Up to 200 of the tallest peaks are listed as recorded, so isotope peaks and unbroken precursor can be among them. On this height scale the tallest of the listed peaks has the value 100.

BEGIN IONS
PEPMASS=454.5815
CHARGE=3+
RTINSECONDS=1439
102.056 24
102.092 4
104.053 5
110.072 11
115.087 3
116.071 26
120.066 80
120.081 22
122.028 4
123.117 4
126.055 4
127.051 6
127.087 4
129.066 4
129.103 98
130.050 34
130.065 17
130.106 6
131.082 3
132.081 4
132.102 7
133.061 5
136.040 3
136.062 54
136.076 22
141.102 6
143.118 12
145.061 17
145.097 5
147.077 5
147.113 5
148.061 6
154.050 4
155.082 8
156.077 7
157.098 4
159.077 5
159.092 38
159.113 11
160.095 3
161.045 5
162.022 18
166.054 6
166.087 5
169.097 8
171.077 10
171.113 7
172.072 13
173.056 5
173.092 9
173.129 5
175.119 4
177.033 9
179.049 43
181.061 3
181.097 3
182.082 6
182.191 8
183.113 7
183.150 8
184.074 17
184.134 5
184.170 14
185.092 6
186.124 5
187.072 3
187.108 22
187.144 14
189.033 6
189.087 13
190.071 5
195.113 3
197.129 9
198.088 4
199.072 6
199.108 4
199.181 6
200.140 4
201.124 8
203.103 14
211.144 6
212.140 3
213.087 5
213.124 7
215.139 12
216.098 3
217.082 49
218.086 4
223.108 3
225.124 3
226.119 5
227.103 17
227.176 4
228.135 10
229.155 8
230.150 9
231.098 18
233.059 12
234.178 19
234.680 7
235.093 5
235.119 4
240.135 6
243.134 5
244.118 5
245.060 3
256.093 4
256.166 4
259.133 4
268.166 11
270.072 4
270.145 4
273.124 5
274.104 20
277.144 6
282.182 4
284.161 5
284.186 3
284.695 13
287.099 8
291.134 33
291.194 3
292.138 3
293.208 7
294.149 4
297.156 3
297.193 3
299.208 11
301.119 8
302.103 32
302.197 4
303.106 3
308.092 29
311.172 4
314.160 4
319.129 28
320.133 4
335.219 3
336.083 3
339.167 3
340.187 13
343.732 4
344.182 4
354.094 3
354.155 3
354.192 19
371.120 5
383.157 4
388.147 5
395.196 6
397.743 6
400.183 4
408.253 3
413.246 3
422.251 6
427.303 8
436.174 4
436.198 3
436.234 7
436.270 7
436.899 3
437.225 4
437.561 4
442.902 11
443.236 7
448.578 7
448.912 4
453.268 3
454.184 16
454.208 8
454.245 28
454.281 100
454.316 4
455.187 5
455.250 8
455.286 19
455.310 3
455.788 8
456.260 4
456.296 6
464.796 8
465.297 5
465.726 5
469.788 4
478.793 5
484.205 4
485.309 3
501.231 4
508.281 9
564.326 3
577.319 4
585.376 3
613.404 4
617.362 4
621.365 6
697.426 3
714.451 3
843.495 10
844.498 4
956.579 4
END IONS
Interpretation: KGIKSVTELNGDT
Confidence in the match: 99%
Other possibilities: n/a
Monoisotopic mass: 1360.7198 Da
Backbone bonds with an ion: 9 of 12
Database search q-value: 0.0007
Measured neutral mass: 1360.723 Da
Stretches of unproven order: K1-G2, S5-V6, N10-G11
Ions assigned: 102.056 y1-H2O, 120.066 y1, 141.102 b3-H2O++, 169.097 b2-NH3, 186.124 b2, 217.082 y2-H2O, 218.086 y2-H2O isotope, 235.093 y2, 274.104 y3-H2O, 282.182 b3-NH3, 299.208 b3, 388.147 y4-H2O, 413.246 b8-H2O++, 422.251 b8++, 427.303 b4, 448.578 parent-H2O+++, 448.912 parent-H2O+++ isotope, 469.788 b9-H2O++, 478.793 b9++, 501.231 y5-H2O, 564.326 b11++, 613.404 b6, 697.426 b7-NH3, 714.451 b7, 843.495 b8, 844.498 b8 isotope, 956.579 b9

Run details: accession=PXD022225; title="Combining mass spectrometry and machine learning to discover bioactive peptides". The sample under study is from Mus musculus. Protease digestion: not performed. The experiment used HCD for fragmentation.